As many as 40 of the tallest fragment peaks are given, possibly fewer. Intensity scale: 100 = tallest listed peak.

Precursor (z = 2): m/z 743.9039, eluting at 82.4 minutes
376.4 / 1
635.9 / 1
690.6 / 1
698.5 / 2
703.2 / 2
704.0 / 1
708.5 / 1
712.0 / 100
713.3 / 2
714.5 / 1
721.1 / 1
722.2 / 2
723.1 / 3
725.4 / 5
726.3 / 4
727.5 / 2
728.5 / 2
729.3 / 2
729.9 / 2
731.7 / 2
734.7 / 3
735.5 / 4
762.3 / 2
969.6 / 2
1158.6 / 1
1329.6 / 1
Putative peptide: [+229.1629]-VGNM[+15.9949]DTFTK[+229.1629], strong, 90%
Error: +2.0 ppm
Source protein: Toll-like receptor 2 (TLR2, O60603)
Protein positions: 156-164
Residues the ladder does not order: V1-D5, T6-T8
Annotated peaks: y1 (376.4), y4 (725.4), precursor-H2O++ (734.7), b5 (762.3)

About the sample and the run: Source species: Homo sapiens. Conditions of this sample: strain: OCI-AML3; material: cells. The protein sample was treated with trypsin for digestion. The method of fragmentation was CID. Fragment m/z values are accurate only to about 0.5.